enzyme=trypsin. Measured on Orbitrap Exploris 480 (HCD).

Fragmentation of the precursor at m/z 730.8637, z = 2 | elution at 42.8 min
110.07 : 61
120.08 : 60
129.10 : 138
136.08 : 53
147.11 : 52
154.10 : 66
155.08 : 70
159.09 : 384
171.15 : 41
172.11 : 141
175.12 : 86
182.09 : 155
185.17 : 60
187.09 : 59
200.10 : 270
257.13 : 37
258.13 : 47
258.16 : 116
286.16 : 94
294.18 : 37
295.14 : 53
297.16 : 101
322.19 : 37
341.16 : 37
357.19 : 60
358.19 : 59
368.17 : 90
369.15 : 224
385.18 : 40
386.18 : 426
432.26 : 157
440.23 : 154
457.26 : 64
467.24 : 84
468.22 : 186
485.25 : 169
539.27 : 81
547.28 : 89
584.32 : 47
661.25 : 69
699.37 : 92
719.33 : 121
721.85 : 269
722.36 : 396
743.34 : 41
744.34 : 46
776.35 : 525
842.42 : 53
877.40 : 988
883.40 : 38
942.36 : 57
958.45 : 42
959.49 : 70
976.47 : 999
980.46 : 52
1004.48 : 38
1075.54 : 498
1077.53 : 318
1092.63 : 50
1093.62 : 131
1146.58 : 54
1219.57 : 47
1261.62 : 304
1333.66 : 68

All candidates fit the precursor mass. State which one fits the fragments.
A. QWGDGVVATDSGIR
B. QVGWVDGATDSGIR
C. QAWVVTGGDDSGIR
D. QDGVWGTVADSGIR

C, which is QAWVVTGGDDSGIR. Matching the b and y ions to the spectrum gives 4 for A, 3 for B, 13 for C and 4 for D.

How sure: 99%
Peak identities: W immonium at 159.09 | a2 at 172.11 | y1 at 175.12 | b2-H2O at 182.09 | b2 at 200.10 | int AW at 258.13 | int WV-CO at 258.16 | int WV at 286.16 | int AWV at 357.19 | a3 at 358.19 | b3-H2O at 368.17 | b3-NH3 at 369.15 | b3 at 386.18 | y4 at 432.26 | b4-H2O at 467.24 | b4-NH3 at 468.22 | b4 at 485.25 | y5 at 547.28 | b5 at 584.32 | y7 at 719.33 | precursor-H2O^2 at 721.85 | precursor-NH3^2 at 722.36 | y8 at 776.35 | y9 at 877.40 | y10-H2O at 958.45 | y10 at 976.47 | y11 at 1075.54 | y12 at 1261.62